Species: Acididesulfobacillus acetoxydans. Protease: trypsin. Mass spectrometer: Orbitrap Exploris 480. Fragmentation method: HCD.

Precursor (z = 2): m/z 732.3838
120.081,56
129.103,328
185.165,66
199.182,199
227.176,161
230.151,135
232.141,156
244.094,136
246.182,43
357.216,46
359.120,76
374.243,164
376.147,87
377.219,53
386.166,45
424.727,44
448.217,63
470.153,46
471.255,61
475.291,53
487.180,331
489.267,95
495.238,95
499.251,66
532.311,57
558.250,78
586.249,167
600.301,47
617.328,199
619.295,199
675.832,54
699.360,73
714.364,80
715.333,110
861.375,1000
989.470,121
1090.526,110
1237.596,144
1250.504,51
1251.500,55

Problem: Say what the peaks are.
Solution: 120.08 is immonium F | 199.18 is a2 | 227.18 is b2 | 230.15 is int TK | 232.14 is y2 | 374.24 is b3 | 377.22 is int FTK | 448.22 is y4 | 475.29 is b4 | 495.24 is y9++ | 619.30 is y11++ | 675.83 is y12++ | 861.38 is y8 | 989.47 is y9 | 1090.53 is y10 | 1237.60 is y11

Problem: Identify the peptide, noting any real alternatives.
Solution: IIFTKPNSDTDGR
Estimated probability: 0.99

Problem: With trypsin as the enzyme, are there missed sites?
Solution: No.